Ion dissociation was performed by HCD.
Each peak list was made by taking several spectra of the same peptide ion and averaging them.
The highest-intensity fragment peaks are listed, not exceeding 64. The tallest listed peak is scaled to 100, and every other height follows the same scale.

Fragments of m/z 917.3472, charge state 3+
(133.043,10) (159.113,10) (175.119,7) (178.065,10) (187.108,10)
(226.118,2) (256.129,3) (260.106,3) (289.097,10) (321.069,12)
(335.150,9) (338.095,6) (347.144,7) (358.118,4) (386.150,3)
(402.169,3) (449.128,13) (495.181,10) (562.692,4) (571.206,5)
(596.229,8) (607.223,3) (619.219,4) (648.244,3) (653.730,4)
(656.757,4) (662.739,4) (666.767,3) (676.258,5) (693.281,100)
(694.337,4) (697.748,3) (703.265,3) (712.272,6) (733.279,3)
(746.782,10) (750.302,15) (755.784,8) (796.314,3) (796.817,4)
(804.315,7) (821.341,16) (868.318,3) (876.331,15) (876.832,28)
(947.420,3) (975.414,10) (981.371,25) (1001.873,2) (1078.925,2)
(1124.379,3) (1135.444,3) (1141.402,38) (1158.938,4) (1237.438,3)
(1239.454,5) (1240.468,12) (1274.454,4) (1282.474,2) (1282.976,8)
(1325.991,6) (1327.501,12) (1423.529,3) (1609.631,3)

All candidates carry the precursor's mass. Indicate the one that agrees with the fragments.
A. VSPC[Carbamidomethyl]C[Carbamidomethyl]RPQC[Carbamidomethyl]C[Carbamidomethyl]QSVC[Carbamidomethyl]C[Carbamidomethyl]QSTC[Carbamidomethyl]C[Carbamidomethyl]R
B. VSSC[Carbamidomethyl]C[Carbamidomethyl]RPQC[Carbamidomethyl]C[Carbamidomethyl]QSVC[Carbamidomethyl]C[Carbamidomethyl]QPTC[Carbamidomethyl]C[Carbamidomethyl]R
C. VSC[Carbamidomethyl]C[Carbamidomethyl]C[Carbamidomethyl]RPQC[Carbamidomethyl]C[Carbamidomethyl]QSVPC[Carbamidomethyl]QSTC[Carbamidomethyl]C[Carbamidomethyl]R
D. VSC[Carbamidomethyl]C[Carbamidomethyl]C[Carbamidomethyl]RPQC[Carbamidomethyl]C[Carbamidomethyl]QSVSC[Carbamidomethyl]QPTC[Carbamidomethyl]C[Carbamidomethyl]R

Option B, VSSC[Carbamidomethyl]C[Carbamidomethyl]RPQC[Carbamidomethyl]C[Carbamidomethyl]QSVC[Carbamidomethyl]C[Carbamidomethyl]QPTC[Carbamidomethyl]C[Carbamidomethyl]R. Matched ions (b and y): 7 for A, 25 for B, 8 for C and 11 for D.

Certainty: high, 99%
Interpreted peaks: {"imm. C(cam)": 133.043, "a2": 159.113, "y1": 175.119, "b2": 187.108, "internal-PQ": 226.118, "b3-H2O": 256.129, "internal-VC[Carbamidomethyl]": 260.106, "internal-QC[Carbamidomethyl]": 289.097, "internal-C[Carbamidomethyl]C[Carbamidomethyl]": 321.069, "y2": 335.150, "y5(2+)": 347.144, "internal-PQC[Carbamidomethyl]": 386.150, "y6-H2O(2+)": 402.169, "internal-QC[Carbamidomethyl]C[Carbamidomethyl]": 449.128, "y3": 495.181, "y8-NH3(2+)": 562.692, "y8(2+)": 571.206, "y4": 596.229, "b10(2+)": 648.244, "y5-NH3": 676.258, "y5": 693.281, "b11-H2O(2+)": 703.265, "b11(2+)": 712.272, "b6-NH3": 733.279, "b12-H2O(2+)": 746.782, "b6": 750.302, "b12(2+)": 755.784, "b13-H2O(2+)": 796.314, "b13-H2O(2+)+i": 796.817, "y6-NH3": 804.315, "y6": 821.341, "b14-H2O(2+)": 876.331, "b14-NH3(2+)": 876.832, "a8": 947.420, "b8": 975.414, "y7": 981.371, "y16(2+)": 1078.925, "y8-NH3": 1124.379, "b9": 1135.444, "y8": 1141.402, "y17(2+)": 1158.938, "y9": 1240.468, "y19(2+)": 1282.474, "y20(2+)": 1325.991, "y10": 1327.501, "b11": 1423.529, "b13": 1609.631}